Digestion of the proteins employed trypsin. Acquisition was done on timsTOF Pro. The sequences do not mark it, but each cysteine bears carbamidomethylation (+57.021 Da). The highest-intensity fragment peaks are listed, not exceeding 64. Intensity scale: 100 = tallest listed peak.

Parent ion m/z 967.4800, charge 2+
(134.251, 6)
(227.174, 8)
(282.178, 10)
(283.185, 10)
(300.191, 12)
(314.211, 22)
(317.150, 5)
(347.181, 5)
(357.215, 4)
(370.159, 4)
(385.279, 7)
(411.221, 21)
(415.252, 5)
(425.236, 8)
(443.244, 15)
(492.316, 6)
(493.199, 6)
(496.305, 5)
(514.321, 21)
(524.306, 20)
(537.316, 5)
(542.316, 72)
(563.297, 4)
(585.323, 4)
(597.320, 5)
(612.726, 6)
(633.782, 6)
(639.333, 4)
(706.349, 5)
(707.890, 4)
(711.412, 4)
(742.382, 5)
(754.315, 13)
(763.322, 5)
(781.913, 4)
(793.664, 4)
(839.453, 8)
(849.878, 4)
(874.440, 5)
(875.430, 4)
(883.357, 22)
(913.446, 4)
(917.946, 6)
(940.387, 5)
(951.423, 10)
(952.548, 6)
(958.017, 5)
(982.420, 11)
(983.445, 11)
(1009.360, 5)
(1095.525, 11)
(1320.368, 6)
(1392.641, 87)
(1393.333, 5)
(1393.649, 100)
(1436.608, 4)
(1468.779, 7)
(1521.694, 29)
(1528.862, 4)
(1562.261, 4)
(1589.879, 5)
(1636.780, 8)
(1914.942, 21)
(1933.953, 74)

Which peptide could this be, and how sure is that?
VSIIEPAEIVEFNECGK
P(correct): 99%

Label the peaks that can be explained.
b3-18	282.178
b3	300.191
internal-IEPA	411.221
y4	493.199
a5	514.321
b5-18	524.306
b5	542.316
internal-PAEIVE	639.333
y6	754.315
b8	839.453
y15(2+)	874.440
y7	883.357
y16(2+)	917.946
b9	952.548
y8	982.420
y9	1095.525
y12	1392.641
y12+i	1393.649
y13	1521.694
precursor	1933.953